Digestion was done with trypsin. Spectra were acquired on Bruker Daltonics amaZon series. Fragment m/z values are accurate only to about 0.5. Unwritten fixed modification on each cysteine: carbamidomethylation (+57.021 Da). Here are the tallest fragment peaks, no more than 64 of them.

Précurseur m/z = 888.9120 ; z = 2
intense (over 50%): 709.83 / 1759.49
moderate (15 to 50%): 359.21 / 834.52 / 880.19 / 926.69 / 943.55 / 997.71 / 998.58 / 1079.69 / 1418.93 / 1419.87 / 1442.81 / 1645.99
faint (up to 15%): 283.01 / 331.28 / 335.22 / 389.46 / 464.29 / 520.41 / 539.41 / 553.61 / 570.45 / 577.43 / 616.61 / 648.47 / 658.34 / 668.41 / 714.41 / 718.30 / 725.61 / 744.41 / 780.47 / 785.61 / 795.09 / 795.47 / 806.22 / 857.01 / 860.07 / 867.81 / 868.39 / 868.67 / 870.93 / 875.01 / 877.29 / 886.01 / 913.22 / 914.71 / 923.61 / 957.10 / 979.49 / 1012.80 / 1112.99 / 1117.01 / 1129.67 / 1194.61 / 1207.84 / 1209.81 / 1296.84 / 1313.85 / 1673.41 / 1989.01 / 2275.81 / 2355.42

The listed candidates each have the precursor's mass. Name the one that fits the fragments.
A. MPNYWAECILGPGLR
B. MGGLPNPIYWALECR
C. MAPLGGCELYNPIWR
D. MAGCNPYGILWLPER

Option B: MGGLPNPIYWALECR.

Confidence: 99%
Explained peaks:
m/z 331.28: a_4
m/z 335.22: y_2
m/z 359.21: b_4
m/z 464.29: y_3
m/z 570.45: b_6
m/z 577.43: y_4
m/z 648.47: y_5
m/z 709.83: y_11^2+
m/z 780.47: b_8
m/z 795.09: y_13^2+
m/z 834.52: y_6
m/z 880.19: precursor-H2O^2+
m/z 926.69: b_9-NH3
m/z 943.55: b_9
m/z 979.49: y_7-H2O
m/z 997.71: y_7
m/z 1129.67: b_10
m/z 1207.84: y_9
m/z 1296.84: b_12-NH3
m/z 1313.85: b_12
m/z 1418.93: y_11
m/z 1419.87: y_11 isotope
m/z 1442.81: b_13
m/z 1645.99: y_14